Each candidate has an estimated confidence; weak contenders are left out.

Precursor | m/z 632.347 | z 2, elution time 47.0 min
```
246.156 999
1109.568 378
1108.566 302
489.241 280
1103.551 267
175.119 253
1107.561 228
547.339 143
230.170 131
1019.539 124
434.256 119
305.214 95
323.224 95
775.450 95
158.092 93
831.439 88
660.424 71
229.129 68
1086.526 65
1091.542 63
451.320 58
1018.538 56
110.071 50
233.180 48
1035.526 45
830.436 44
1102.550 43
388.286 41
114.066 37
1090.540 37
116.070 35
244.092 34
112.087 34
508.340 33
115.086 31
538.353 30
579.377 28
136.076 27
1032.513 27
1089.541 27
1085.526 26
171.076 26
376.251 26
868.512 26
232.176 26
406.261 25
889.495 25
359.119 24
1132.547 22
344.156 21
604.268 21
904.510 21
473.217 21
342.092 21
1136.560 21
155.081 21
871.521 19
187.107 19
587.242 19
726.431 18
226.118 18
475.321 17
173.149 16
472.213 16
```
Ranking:
1. [+304.2071]-ELIDQDAR (0.99)
PTMs: a TMTpro tag on the N-terminus
Chemical formula: C47[13C]7H91N13[15N]2O19
Calculated mass: 1262.6791 Da
Share of listed intensity explained: 48%
Bonds covered: 6 of 7
Species: Homo sapiens
Labelled peaks:
| m/z | ion |
|---|---|
| 175.119 | y1+ |
| 246.156 | y2+ |
| 489.241 | y4+ |
| 604.268 | y5+ |
| 830.436 | y7+ |
| 434.256 | b1+ |
| 547.339 | b2+ |
| 660.424 | b3+ |
| 775.450 | b4+ |
| 1018.538 | b6+ |
| 158.092 | y1-NH3+ |
| 229.129 | y2-NH3+ |
| 344.156 | y3-NH3+ |
| 472.213 | y4-NH3+ |
| 587.242 | y5-NH3+ |
| 406.261 | a1+ |
| 244.092 | internal DQ |
| 359.119 | internal DQD |
| 112.087 | imm(R-NH3) |
| 305.214 | intact tag |

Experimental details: Organism: Homo sapiens. Digestion enzyme: trypsin. Setup: Orbitrap Exploris 480, HCD.